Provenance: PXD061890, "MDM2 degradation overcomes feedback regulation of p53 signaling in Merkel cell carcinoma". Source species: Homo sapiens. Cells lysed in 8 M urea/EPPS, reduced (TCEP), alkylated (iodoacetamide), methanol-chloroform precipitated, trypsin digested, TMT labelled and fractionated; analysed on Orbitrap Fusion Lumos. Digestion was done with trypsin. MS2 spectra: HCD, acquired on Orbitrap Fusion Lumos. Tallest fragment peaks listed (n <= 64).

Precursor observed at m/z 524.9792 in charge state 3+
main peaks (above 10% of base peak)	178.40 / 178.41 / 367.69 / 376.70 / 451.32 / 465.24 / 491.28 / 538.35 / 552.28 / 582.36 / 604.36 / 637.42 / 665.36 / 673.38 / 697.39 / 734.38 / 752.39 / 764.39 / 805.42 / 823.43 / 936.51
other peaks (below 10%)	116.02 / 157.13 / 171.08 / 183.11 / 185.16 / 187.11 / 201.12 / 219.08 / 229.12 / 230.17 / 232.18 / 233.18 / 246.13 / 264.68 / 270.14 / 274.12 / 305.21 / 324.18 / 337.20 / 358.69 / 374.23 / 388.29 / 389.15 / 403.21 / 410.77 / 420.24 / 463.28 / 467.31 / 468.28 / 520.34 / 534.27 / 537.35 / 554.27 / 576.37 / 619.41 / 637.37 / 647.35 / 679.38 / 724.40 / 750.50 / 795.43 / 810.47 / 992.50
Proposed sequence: [TMTpro]-C[Carbamidomethyl]SLSALVSK[TMTpro]
Certainty: 99%
Alternatives: none
Mods: a TMTpro tag on the N-terminus, carbamidomethylation on C1 and a TMTpro tag on K9
Elemental formula: C56[13C]14H123N13[15N]4O20S
Share of listed intensity explained: 60%
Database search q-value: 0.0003
Protein's organism: Homo sapiens
Stretches of unproven order: none
Ions assigned:
451.32  y1
538.35  y2
637.42  y3
750.50  y4
465.24  b1
552.28  b2
665.36  b3
752.39  b4
823.43  b5
936.51  b6
520.34  y2-H2O
619.41  y3-H2O
534.27  b2-H2O
647.35  b3-H2O
734.38  b4-H2O
805.42  b5-H2O
637.37  a3
724.40  a4
795.43  a5
183.11  SL-H2O internal
187.11  VS internal
201.12  SL internal
305.21  intact tag